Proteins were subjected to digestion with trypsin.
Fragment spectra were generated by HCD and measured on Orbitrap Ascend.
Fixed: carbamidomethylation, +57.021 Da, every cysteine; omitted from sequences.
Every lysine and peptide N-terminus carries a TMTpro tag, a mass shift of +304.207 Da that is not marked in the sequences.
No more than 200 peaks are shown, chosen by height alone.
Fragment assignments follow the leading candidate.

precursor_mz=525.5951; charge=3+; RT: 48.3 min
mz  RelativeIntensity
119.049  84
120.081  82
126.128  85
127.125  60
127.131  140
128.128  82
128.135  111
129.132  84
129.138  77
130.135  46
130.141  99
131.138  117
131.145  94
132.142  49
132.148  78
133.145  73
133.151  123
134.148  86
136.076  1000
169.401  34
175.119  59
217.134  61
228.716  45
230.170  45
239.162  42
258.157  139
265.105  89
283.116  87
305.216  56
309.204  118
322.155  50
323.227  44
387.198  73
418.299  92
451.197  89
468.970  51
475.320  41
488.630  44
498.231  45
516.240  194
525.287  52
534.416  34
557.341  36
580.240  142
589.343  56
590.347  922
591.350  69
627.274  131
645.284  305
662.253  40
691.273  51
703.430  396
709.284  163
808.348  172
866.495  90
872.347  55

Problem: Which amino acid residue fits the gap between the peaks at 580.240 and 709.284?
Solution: They sit 129.044 apart, and that matches glutamate (E) (residue mass 129.043).

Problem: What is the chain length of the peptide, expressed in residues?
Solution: The peptide has 10 residues.

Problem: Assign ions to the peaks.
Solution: y1 (175.119), y2 (322.155), y3 (451.197), y4 (580.240), y5 (709.284), y6 (872.347), b1 (418.299), b2 (475.320), b3 (590.347), b4 (703.430), b5 (866.495), y2-CH4SO (258.157), y3-CH4SO (387.198), y4-CH4SO (516.240), y5-CH4SO (645.284), y5-H2O (691.273), y6-CH4SO (808.348), immonium Y (136.076), cleaved tag (305.216), tag reporter (126.128), tag reporter (127.125), tag reporter (127.131), tag reporter (128.128), tag reporter (128.135), tag reporter (129.132), tag reporter (129.138), tag reporter (130.135), tag reporter (130.141), tag reporter (131.138), tag reporter (131.145), tag reporter (132.142), tag reporter (132.148), tag reporter (133.145), tag reporter (133.151), tag reporter (134.148), b3 13C (591.350)

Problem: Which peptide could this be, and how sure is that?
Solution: LGDLYEEEM(ox)R (99%)

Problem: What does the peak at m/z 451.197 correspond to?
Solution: m/z 451.197: y3, the last 3 residues (EMR), charge 1+.